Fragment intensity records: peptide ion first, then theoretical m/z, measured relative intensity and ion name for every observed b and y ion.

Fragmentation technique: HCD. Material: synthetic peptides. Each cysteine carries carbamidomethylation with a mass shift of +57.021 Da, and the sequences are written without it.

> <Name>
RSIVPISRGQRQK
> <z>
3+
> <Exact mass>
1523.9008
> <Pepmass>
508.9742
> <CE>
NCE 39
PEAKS
147.113,1000 "y1"
228.650,333 "b4++"
244.140,333 "b2"
277.176,666 "b5++"
280.169,666 "y4++"
357.224,2666 "b3"
455.285,1000 "b8++"
456.293,9999 "b4"
535.315,1666 "y9++"
547.825,1000 "b10++"
584.849,1000 "y10++"
616.353,1999 "y5"
625.876,1000 "b11++"
641.391,1000 "y11++"
666.430,1000 "b6"
684.907,3332 "y12++"
689.905,333 "b12++"
753.462,333 "b7"

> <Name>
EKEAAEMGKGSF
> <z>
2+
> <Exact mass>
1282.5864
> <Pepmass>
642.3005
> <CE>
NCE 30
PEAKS
166.086,4753 "y1"
253.118,3442 "y2"
258.145,2788 "b2"
310.140,1147 "y3"
387.187,5737 "b3"
438.235,1803 "y4"
458.225,2295 "b4"
495.256,8359 "y5"
529.262,1311 "b5"
559.761,3769 "b11++"
577.779,5903 "y11++"
626.297,6391 "y6"
755.339,5576 "y7"
789.345,1311 "b7"
826.376,6723 "y8"
897.413,7377 "y9"
974.461,984 "b9"
1026.456,9999 "y10"

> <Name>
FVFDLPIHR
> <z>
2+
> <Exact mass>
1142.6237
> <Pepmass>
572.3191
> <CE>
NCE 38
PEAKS
175.119,3401 "y1"
247.144,3401 "b2"
261.661,800 "y4++"
312.178,800 "y2"
318.203,400 "y5++"
375.716,200 "y6++"
394.213,200 "b3"
425.262,500 "y3"
449.251,300 "y7++"
498.785,100 "y8++"
509.239,500 "b4"
522.315,9198 "y4"
635.399,9799 "y5"
750.426,4399 "y6"
897.494,9999 "y7"
996.562,700 "y8"

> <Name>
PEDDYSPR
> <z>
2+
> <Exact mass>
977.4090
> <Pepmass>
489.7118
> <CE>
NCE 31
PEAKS
175.119,1600 "y1"
227.103,3100 "b2"
272.172,1200 "y2"
342.130,800 "b3"
359.204,1700 "y3"
457.157,1200 "b4"
522.267,4599 "y4"
637.294,2600 "y5"
752.321,9501 "y6"
881.364,9999 "y7"

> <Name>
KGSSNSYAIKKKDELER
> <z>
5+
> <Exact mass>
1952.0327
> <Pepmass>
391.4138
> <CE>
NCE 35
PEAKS
137.081,714 "b3++"
175.119,9999 "y1"
186.124,5000 "b2"
273.156,2500 "b3"
304.162,3927 "y2"
349.205,357 "y8+++"
360.188,2857 "b4"
386.900,1071 "y9+++"
395.209,1071 "y6++"
410.579,3927 "y10+++"
417.246,3215 "y3"
459.256,3927 "y7++"
464.933,1429 "y11+++"
474.231,714 "b5"
493.944,357 "y12+++"
523.304,7497 "y8++"
546.288,3927 "y4"
579.846,2142 "y9++"
615.364,3927 "y10++"
661.315,4642 "y5"
696.896,357 "y11++"
789.410,5000 "y6"
917.505,3570 "y7"
1045.600,714 "y8"

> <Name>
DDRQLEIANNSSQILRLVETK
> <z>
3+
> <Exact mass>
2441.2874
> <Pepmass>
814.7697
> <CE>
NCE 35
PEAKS
147.113,9999 "y1"
231.061,750 "b2"
248.160,7997 "y2"
295.181,500 "y5++"
377.203,2250 "y3"
379.177,1250 "b6++"
387.162,1250 "b3"
435.719,1000 "b7++"
471.238,1250 "b8++"
476.271,750 "y4"
515.221,1750 "b4"
528.259,750 "b9++"
585.281,1750 "b10++"
589.356,1000 "y5"
628.305,1999 "b5"
628.797,750 "b11++"
637.377,500 "y11++"
745.457,1000 "y6"
751.420,1000 "y13++"
757.348,7499 "b6"
843.481,1000 "y15++"
858.541,1750 "y7"
870.432,4751 "b7"
927.477,1999 "b16++"
941.469,3249 "b8"
971.625,1750 "y8"
984.019,1500 "b17++"
1033.553,1999 "b18++"
1055.512,2250 "b9"
1098.074,5751 "b19++"
1186.715,1750 "y10"
1273.747,750 "y11"

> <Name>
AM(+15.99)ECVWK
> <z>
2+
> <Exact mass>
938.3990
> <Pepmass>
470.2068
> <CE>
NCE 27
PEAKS
147.113,3200 "y1"
219.080,2099 "b2"
333.192,3401 "y2"
348.122,500 "b3"
432.261,800 "y3"
434.688,2700 "y6++"
508.153,400 "b4"
592.291,1700 "y4"
607.221,600 "b5"
721.334,9999 "y5"
793.301,100 "b6"
868.369,1100 "y6"

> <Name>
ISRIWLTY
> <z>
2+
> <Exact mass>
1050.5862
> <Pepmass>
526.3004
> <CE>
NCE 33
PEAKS
182.081,9398 "y1"
201.123,200 "b2"
283.129,6899 "y2"
328.698,600 "b5++"
357.224,1800 "b3"
385.240,600 "b6++"
396.213,200 "y3"
435.763,1000 "b7++"
470.309,1400 "b4"
656.388,7299 "b5"
769.472,9999 "b6"
851.477,500 "y6"
870.520,4899 "b7"
938.509,1600 "y7"

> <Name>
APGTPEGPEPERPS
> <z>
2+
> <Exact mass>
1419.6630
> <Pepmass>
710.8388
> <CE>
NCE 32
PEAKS
169.097,900 "b2"
203.103,500 "y2"
226.119,800 "b3"
327.166,3100 "b4"
359.204,300 "y3"
547.759,4699 "y10++"
553.262,500 "b6"
585.299,2099 "y5"
598.283,400 "y11++"
609.791,400 "b12++"
675.320,2300 "y13++"
811.394,1300 "y7"
836.378,400 "b9"
868.416,3200 "y8"
997.458,700 "y9"
1094.511,9999 "y10"
1252.580,1400 "y12"

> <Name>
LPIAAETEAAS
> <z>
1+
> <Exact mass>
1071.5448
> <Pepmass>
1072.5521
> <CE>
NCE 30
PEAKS
211.144,9882 "b2"
324.228,4523 "b3"
395.265,7143 "b4"
466.302,8334 "b5"
595.345,9999 "b6"
696.393,4760 "b7"
825.435,6069 "b8"
896.472,5478 "b9"
967.509,1548 "b10"

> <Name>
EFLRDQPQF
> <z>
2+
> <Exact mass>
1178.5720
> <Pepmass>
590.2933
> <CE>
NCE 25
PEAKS
166.086,2099 "y1"
277.118,1300 "b2"
294.145,400 "y2"
391.198,5800 "y3"
395.198,600 "b6++"
395.696,300 "y6++"
443.725,1200 "b7++"
452.238,1500 "y7++"
507.754,1700 "b8++"
546.303,400 "b4"
661.330,700 "b5"
789.389,9999 "b6"
790.384,3100 "y6"
886.442,800 "b7"
903.468,1400 "y7"
1014.500,2099 "b8"

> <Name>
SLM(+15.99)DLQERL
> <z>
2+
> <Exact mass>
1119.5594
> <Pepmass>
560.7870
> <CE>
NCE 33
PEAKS
132.102,400 "y1"
201.123,3200 "b2"
288.203,1500 "y2"
348.159,1000 "b3"
417.246,2300 "y3"
460.729,1100 "y7++"
463.186,900 "b4"
517.271,400 "y8++"
545.304,6000 "y4"
658.388,5297 "y5"
773.415,9999 "y6"
920.451,6601 "y7"

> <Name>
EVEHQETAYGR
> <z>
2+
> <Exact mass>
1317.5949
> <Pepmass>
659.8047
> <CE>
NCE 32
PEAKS
175.119,900 "y1"
229.118,1200 "b2"
232.140,1300 "y2"
358.161,200 "b3"
412.698,100 "y7++"
466.241,1600 "y4"
481.228,9999 "y8++"
495.220,1500 "b4"
545.749,2800 "y9++"
567.289,3601 "y5"
595.283,1500 "y10++"
623.278,1000 "b5"
696.331,6401 "y6"
752.321,600 "b6"
824.390,8998 "y7"
853.369,200 "b7"
924.406,300 "b8"
961.449,2900 "y8"
1087.469,200 "b9"
1090.491,1700 "y9"